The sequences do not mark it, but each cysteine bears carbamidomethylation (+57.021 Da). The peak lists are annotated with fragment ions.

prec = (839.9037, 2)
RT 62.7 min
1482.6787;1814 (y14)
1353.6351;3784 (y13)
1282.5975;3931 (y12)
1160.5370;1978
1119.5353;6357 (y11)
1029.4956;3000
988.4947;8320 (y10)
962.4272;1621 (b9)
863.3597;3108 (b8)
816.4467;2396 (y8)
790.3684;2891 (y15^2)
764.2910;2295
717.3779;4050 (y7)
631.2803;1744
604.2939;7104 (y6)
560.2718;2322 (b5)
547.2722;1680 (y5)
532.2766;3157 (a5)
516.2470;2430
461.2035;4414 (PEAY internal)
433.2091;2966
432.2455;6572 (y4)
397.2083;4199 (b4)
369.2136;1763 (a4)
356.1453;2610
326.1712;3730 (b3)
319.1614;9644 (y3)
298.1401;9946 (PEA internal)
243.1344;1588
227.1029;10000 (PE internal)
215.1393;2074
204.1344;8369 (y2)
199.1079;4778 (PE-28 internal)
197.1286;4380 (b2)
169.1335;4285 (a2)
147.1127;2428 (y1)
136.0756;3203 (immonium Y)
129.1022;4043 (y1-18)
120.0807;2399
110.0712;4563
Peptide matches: {"VPEAYMGDVIGDIN[Deamidated]GK": "99%"}
Modified residues: deamidation on N14; Formula: C73H115N17O26S; Explained intensity: 83%; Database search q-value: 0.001; Precursor neutral mass: 1677.793 Da; Residues the ladder does not order: G7-D8

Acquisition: Digest: trypsin. MS2 spectra: HCD, acquired on Orbitrap Exploris 480.